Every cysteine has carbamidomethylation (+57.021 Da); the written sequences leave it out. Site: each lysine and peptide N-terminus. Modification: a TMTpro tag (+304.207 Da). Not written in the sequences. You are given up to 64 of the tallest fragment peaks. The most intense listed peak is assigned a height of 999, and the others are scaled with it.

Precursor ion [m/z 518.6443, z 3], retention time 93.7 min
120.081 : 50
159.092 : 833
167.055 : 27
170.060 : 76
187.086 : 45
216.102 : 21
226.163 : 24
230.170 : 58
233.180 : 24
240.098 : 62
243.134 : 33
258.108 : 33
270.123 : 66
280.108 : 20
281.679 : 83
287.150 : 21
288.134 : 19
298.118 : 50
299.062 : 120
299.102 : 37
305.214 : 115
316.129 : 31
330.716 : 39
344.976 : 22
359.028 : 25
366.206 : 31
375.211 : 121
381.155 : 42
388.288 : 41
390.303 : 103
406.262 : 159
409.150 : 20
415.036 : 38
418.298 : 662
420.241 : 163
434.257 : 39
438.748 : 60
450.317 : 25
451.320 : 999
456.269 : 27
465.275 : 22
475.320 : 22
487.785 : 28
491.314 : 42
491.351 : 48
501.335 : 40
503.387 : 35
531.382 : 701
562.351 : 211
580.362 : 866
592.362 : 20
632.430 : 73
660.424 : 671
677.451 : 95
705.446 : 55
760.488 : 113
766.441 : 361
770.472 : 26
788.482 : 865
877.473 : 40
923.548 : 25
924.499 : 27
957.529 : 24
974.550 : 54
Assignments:
* 451.320 = y1
* 226.163 = y1^2+
* 580.362 = y2
* 766.441 = y3
* 418.298 = b1
* 531.382 = b2
* 660.424 = b3
* 788.482 = b4
* 562.351 = y2-H2O
* 281.679 = y2-H2O^2+
* 375.211 = y3-NH3^2+
* 877.473 = y4-NH3
* 438.748 = y4-H2O^2+
* 770.472 = b4-H2O
* 957.529 = b5-NH3
* 390.303 = a1
* 503.387 = a2
* 632.430 = a3
* 760.488 = a4
* 240.098 = int(EQ-H2O)
* 243.134 = int(LE)
* 258.108 = int(EQ)
* 288.134 = int(WE-CO)
* 298.118 = int(WE-H2O)
* 316.129 = int(WE)
* 159.092 = imm. W
* 305.214 = whole tag
First choice: LLEQWEK
How sure: 99%
Modified residues: only the fixed ones
Elemental formula: C60[13C]14H118N12[15N]4O19
Monoisotopic mass: 1552.9110 Da
Share of listed intensity explained: 81%
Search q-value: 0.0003
Order not fixed by the main ion series: none

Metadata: Species: Homo sapiens. The sample: strain: GSC456; material: glioblastoma stem cells; health: glioblastoma; fraction: 04. The digest was prepared with trypsin. Instrument = Orbitrap Fusion Lumos; fragmentation = HCD.